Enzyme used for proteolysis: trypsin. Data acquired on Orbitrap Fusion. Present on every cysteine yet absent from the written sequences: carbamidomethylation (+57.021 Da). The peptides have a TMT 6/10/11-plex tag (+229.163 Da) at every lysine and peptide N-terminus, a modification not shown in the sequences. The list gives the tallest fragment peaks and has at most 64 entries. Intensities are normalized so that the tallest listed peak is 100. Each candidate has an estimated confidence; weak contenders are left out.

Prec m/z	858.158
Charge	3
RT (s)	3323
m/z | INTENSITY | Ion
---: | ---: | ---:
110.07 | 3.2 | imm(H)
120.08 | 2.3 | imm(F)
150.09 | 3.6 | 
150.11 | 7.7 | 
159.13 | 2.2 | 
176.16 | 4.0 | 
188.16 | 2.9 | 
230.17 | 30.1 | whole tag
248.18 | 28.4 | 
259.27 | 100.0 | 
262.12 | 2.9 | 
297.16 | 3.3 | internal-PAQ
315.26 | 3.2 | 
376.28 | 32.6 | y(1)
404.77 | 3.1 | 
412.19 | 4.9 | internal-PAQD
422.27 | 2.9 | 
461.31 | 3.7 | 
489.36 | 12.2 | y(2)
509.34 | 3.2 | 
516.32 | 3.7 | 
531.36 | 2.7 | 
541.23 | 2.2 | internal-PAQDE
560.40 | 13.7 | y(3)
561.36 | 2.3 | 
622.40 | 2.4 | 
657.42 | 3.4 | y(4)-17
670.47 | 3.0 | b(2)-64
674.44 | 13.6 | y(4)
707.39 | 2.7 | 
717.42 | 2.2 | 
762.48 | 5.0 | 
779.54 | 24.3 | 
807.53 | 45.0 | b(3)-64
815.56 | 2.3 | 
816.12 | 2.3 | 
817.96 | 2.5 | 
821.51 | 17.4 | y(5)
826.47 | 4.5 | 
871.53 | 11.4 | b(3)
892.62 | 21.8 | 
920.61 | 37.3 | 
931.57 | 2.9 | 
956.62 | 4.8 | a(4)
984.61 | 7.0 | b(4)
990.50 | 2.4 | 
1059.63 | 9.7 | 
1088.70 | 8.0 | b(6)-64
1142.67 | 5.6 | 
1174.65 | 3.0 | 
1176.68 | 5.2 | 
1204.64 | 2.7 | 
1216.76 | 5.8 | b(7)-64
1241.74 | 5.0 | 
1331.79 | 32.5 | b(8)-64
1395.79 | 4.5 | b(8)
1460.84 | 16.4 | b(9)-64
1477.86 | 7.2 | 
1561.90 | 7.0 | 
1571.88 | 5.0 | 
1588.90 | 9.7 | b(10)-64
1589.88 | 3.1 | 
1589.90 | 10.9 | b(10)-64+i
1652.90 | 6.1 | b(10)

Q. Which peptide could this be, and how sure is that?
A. M(+15.99)KHLPAQDEQVFNAIK
Match confidence: confident

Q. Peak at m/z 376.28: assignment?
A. Peak m/z 376.28 -> y(1): the last residue (K), charge 1+.

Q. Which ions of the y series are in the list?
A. y1, y2, y3, y4 and y5.

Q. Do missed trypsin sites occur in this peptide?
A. 1 (after K2).